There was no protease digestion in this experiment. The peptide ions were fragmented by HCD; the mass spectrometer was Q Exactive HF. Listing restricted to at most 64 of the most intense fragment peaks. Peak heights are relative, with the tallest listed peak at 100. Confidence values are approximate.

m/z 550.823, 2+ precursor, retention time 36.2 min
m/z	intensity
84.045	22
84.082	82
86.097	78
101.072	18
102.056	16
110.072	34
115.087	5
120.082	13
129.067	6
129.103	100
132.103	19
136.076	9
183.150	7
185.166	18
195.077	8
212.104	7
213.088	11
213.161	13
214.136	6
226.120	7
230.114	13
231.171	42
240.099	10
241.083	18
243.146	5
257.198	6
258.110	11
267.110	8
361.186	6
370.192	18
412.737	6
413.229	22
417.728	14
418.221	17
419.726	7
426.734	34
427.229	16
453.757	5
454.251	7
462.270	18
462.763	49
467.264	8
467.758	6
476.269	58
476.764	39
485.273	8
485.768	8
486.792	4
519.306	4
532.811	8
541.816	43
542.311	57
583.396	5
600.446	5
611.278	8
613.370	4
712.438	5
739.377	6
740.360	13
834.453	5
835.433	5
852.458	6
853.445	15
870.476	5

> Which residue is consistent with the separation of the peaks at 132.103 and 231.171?
The spacing of 99.068 matches valine (V), whose residue mass is 99.068.

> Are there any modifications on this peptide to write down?
Negative.

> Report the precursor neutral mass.
In daltons, 1099.631, from (m/z − 1.00728) × 2.

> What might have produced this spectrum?
QEENKKIVL
P(correct): 99%

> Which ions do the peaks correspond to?
84.045 E-H2O immonium, 84.082 K-NH3 immonium, 86.097 L/I immonium, 101.072 a1, 102.056 E immonium, 132.103 y1, 213.161 y2-H2O, 230.114 a2, 231.171 y2, 240.099 b2-H2O, 241.083 b2-NH3, 243.146 internal NK, 257.198 internal KK, 258.110 b2, 370.192 b6-H2O++, 426.734 b7-H2O++, 427.229 b7-NH3++, 476.269 b8-H2O++, 476.764 b8-NH3++, 485.273 b8++, 486.792 y8++, 541.816 parent-H2O++, 542.311 parent-NH3++, 600.446 y5, 611.278 b5-H2O, 739.377 b6-H2O, 740.360 b6-NH3, 852.458 b7-H2O, 853.445 b7-NH3, 870.476 b7